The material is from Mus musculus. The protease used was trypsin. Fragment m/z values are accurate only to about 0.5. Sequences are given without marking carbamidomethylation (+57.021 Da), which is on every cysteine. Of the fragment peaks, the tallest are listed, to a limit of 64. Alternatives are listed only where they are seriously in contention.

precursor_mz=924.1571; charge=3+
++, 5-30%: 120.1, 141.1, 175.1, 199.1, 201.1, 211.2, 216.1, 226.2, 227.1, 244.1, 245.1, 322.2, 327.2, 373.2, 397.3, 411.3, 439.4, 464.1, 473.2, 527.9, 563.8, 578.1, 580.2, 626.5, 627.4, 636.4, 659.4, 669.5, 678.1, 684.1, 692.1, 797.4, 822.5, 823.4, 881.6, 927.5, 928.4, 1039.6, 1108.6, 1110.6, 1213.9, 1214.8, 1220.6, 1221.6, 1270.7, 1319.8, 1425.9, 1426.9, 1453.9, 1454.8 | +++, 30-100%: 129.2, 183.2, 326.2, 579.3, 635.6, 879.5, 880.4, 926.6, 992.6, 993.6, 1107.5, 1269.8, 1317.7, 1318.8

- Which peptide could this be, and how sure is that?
  TNKPSRLPFLDIAPLDIGGADQEFR
Certainty: confident
Alternatives: none

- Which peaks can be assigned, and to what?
  F immonium at 120.1 | y1 at 175.1 | b2-NH3 at 199.1 | b2 at 216.1 | y3 2+ at 226.2 | y2 at 322.2 | b10 2+ at 578.1 | y4 at 579.3 | y4 iso1 at 580.2 | b11 2+ at 635.6 | y12 2+ at 659.4 | b19 3+ at 669.5 | b12 2+ at 692.1 | b7 at 797.4 | y7 at 822.5 | y7 iso1 at 823.4 | y8 at 879.5 | y8 iso1 at 880.4 | y9 at 992.6 | y9 iso1 at 993.6 | y10 at 1107.5 | y10 iso1 at 1108.6 | y11 at 1220.6 | y11 iso1 at 1221.6 | b11 at 1269.8 | b11 iso1 at 1270.7 | y12 at 1317.7 | y12 iso1 at 1318.8 | b13 at 1453.9 | b13 iso1 at 1454.8

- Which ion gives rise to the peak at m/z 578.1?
  The ion b10 2+ gives the peak at m/z 578.1; it corresponds to the first 10 residues (TNKPSRLPFL), charge 2+.

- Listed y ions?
  y1, y2, y3, y4, y7, y8, y9, y10, y11 and y12.

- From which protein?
  Collagen alpha-2(I) chain (Col1a2, Q01149), residues 1339 to 1363.